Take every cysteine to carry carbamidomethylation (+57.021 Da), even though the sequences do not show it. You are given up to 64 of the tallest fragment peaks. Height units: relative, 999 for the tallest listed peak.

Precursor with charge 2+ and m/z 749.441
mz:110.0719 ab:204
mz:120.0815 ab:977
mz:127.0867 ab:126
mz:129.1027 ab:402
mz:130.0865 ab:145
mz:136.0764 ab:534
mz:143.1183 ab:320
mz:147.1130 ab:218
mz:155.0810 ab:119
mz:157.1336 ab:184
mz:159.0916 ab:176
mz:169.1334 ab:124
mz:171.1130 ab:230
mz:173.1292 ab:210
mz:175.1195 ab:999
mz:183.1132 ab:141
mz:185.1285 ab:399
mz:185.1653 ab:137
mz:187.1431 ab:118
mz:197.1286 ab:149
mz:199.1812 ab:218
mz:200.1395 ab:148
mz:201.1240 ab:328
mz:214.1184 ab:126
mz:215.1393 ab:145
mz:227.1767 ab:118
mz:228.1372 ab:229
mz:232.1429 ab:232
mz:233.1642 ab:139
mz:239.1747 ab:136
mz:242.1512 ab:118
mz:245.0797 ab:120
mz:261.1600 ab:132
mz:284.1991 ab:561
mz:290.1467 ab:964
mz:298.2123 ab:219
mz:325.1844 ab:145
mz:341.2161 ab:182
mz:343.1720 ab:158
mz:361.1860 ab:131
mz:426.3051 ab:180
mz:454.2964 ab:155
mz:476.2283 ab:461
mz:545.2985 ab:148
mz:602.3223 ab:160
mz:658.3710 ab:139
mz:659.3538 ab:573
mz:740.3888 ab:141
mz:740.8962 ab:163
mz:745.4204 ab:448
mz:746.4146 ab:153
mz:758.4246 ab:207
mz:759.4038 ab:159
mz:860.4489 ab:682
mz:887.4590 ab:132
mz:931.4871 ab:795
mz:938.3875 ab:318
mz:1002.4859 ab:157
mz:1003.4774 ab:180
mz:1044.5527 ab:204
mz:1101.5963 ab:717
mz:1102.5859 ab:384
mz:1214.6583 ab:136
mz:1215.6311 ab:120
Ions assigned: y1 +R (175.1195), y2 +G (232.1429), y3 +E (361.1860), y5 +AI (545.2985), y7 +SL (745.4204), y8 +N[Deamidated] (860.4489), y9 +A (931.4871), y10 +L (1044.5527), y11 +G (1101.5963), y12 +L (1214.6583), b2 +LG (171.1130), b3 +L (284.1991), b5 +LG (454.2964), y3-H2O (343.1720), a2 (143.1183), a5 (426.3051), internal GLA (242.1512), internal LAI (298.2123), internal GLLG (341.2161)
Ranking:
- LGLLGLAN[Deamidated]SLAIEGR (confident, 99%)
PTMs: deamidation on N8
Theoretical neutral mass: 1496.8562 Da
Intensity explained: 38%
Backbone bonds with an ion: 11 of 14
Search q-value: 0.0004
Protein's organism: Homo sapiens
Precursor neutral mass: 1496.867 Da

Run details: The material is from Homo sapiens. Experimental condition: material: kidney biopsy, formalin-fixed paraffin-embedded; clinical group: focal segmental glomerulosclerosis (children). Digested with trypsin. The measurements used Q Exactive HF as the mass spectrometer and HCD for fragmentation.